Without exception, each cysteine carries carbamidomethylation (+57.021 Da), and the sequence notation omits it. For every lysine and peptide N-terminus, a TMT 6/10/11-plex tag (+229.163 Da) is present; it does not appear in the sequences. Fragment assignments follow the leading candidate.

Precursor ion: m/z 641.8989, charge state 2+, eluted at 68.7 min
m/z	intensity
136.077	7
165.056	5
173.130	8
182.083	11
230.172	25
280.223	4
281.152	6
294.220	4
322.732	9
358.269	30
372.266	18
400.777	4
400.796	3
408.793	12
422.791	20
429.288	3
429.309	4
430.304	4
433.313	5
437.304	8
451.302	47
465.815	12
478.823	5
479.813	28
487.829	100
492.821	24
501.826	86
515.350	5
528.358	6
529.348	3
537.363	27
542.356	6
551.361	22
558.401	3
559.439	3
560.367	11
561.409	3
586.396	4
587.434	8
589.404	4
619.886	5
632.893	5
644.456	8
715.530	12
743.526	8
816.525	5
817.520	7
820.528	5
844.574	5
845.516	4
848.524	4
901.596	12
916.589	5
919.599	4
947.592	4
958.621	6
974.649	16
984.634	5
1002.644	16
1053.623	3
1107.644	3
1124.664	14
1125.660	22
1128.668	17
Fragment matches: 136.077 immonium Y, 182.083 y1, 230.172 cleaved tag, 281.152 y2, 422.791 b4++, 451.302 b5++, 492.821 b6-H2O++, 501.826 b6++, 542.356 b7-H2O++, 551.361 b7++, 559.439 a1, 587.434 b1, 632.893 p-H2O++, 644.456 b2, 715.530 a3, 743.526 b3, 844.574 b4, 901.596 b5, 974.649 a6, 984.634 b6-H2O, 1002.644 b6
Matches:
1. KGVTGTVY, probability 0.99
Formula: C53[13C]8H101N11[15N]2O16
Calculated monoisotopic mass: 1281.7698 Da
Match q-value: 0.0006
Measured neutral mass: 1281.783 Da
Stretches of unproven order: none

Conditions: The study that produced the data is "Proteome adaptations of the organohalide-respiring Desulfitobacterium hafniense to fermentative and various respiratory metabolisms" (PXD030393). The biological material was derived from Desulfitobacterium hafniense DCB-2. Sample details: strain: DCB-2; material: cells; extract: OFF-Gel peptide fraction; fraction: 11. Proteolytic enzyme: trypsin. Acquisition details: instrument Orbitrap Fusion Lumos, fragmentation HCD.